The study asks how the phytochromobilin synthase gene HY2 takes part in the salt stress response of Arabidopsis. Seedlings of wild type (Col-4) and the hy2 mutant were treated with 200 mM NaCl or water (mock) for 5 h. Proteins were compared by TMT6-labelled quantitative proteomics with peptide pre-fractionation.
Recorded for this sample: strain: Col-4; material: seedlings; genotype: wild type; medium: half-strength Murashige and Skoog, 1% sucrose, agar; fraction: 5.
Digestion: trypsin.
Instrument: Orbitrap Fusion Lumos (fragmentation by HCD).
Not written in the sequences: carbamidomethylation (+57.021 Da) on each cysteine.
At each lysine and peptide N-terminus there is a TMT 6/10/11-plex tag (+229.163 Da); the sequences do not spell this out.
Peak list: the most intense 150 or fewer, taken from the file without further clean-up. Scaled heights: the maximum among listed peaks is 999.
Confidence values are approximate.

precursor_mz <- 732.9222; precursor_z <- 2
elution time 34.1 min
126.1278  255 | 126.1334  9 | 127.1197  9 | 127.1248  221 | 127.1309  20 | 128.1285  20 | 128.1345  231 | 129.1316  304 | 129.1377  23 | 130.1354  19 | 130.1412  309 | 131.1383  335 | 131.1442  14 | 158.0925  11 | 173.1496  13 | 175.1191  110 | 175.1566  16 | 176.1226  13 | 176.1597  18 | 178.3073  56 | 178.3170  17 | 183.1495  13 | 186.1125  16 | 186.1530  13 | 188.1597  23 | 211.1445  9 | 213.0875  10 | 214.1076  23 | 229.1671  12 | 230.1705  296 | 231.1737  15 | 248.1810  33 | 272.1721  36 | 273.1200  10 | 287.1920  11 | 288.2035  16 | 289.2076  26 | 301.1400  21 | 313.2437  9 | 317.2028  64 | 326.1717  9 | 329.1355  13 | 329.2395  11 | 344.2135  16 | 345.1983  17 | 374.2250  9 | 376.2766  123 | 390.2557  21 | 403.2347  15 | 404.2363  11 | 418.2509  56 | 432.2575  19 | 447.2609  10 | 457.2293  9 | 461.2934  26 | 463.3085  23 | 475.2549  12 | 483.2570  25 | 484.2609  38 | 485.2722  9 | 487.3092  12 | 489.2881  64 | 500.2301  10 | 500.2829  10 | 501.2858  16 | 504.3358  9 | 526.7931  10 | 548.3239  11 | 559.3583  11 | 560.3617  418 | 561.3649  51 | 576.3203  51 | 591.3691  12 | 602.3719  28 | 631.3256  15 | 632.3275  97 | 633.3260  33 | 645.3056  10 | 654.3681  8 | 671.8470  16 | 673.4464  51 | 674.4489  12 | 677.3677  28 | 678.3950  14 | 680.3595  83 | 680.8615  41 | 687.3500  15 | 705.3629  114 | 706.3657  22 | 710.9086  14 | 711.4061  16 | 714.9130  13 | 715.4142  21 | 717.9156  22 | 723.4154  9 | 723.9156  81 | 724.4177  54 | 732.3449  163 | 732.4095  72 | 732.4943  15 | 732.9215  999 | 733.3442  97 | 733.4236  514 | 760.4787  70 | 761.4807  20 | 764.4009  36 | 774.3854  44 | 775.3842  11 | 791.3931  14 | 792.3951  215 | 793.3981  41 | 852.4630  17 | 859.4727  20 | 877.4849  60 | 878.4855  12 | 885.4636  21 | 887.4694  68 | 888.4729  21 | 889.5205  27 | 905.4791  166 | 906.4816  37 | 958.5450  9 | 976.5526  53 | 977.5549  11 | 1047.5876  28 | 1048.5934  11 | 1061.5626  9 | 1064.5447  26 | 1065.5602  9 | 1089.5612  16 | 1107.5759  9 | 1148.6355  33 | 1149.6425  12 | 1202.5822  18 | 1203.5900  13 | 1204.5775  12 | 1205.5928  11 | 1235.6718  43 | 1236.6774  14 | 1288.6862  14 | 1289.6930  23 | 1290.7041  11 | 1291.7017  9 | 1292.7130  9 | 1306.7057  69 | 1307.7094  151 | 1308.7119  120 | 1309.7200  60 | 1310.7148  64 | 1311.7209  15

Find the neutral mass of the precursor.
The neutral mass is 1463.830 Da, from (m/z − 1.00728) × 2.

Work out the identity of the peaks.
* 376.2766 = y1 +K
* 463.3085 = y2 +S
* 560.3617 = y3 +P
* 673.4464 = y4 +L
* 760.4787 = y5 +S
* 889.5205 = y6 +E
* 976.5526 = y7 +S
* 1047.5876 = y8 +A
* 1148.6355 = y9 +T
* 317.2028 = b1 +S
* 418.2509 = b2 +T
* 489.2881 = b3 +A
* 576.3203 = b4 +S
* 705.3629 = b5 +E
* 792.3951 = b6 +S
* 905.4791 = b7 +L
* 1089.5612 = b9 +PS
* 958.5450 = y7-H2O
* 687.3500 = b5-H2O
* 774.3854 = b6-H2O
* 887.4694 = b7-H2O
* 289.2076 = a1
* 390.2557 = a2
* 461.2934 = a3
* 548.3239 = a4
* 677.3677 = a5
* 764.4009 = a6
* 877.4849 = a7
* 1061.5626 = a9
* 723.9156 = precursor-H2O++
* 732.9215 = precursor++
* 183.1495 = int(LP-CO)
* 211.1445 = int(LP)
* 230.1705 = whole tag
* 126.1278 = reporter ion
* 126.1334 = reporter ion
* 127.1197 = reporter ion
* 127.1248 = reporter ion
* 127.1309 = reporter ion
* 128.1285 = reporter ion
* 128.1345 = reporter ion
* 129.1316 = reporter ion
* 129.1377 = reporter ion
* 130.1354 = reporter ion
* 130.1412 = reporter ion
* 131.1383 = reporter ion
* 131.1442 = reporter ion
* 231.1737 = whole tag M+1
* 561.3649 = y3 M+1
* 674.4489 = y4 M+1
* 706.3657 = b5 M+1
* 724.4177 = precursor-H2O++ M+1
* 733.4236 = precursor++ M+1
* 761.4807 = y5 M+1
* 775.3842 = b6-H2O M+1
* 793.3981 = b6 M+1
* 878.4855 = a7 M+1
* 888.4729 = b7-H2O M+1
* 906.4816 = b7 M+1
* 977.5549 = y7 M+1
* 1048.5934 = y8 M+1
* 1149.6425 = y9 M+1

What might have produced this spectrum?
STASESLPSK, 0.99